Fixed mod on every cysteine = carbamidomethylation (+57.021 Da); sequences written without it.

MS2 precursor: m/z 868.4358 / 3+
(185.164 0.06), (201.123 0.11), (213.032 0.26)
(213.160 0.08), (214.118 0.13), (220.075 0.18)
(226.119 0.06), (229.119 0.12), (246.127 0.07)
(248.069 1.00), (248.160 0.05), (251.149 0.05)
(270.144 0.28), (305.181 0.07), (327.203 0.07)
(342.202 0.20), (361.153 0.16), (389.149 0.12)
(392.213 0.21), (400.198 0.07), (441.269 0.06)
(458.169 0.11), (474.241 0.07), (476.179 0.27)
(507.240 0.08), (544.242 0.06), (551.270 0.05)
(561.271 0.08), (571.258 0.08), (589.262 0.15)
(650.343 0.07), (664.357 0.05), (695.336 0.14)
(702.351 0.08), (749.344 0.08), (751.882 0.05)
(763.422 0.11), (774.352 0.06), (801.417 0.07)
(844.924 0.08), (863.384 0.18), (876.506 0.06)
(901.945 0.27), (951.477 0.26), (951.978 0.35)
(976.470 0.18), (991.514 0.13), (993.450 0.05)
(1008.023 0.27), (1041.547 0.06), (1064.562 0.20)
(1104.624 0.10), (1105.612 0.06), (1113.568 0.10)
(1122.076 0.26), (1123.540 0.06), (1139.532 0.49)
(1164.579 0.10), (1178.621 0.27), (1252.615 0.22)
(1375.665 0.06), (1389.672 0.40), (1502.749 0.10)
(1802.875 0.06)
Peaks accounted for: y2 +TK (248.160), y3 +G (305.181), y4 +S (392.213), y5 +D (507.240), y7 +NQ (749.344), y8 +N (863.384), y9 +L (976.470), y10 +Y (1139.532), y11 +I (1252.615), y12 +H (1389.672), y12++ (695.336), y13 +L (1502.749), y13++ (751.882), y14++ +W (844.924), y15 +N (1802.875), y15++ (901.945), y16++ +V (951.477), y17++ +L (1008.023), y18++ +L (1064.562), y19++ +D (1122.076), y20++ +L (1178.621), b2 +SC (248.069), b3 +L (361.153), b4 +D (476.179), b5 +L (589.262), b6 +L (702.351), b7 +V (801.417), y19-NH3++ (1113.568), b4-H2O (458.169), b5-H2O (571.258), a2 (220.075), a5 (561.271), LV-CO internal (185.164), LD-CO internal (201.123), LV internal (213.160), VN internal (214.118), LD internal (229.119), LH internal (251.149), LVN internal (327.203), LDL internal (342.202), CLD internal (389.149), VNW internal (400.198), DLLV internal (441.269), NWLH internal (551.270), y16++ isotope (951.978)
Peptide candidates:
* SCLDLLVNWLHIYLNNQDSGTK, almost certain
Modifications: only the fixed ones
Elemental formula: C115H179N31O36S
Monoisotopic mass: 2602.2850 Da
Precursor error: +0.2 ppm
Intensity explained: 81%
Source protein: RNA polymerase I-specific transcription initiation factor RRN3 (RRN3, Q9NYV6)
Protein positions: 424-445
Observed mass: 2602.286 Da
Order not shown by the fragments: S1-C2, N16-Q17, T21-K22

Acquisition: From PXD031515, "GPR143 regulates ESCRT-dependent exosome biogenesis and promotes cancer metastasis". Sample origin: Homo sapiens. Instrument for these spectra: Q Exactive.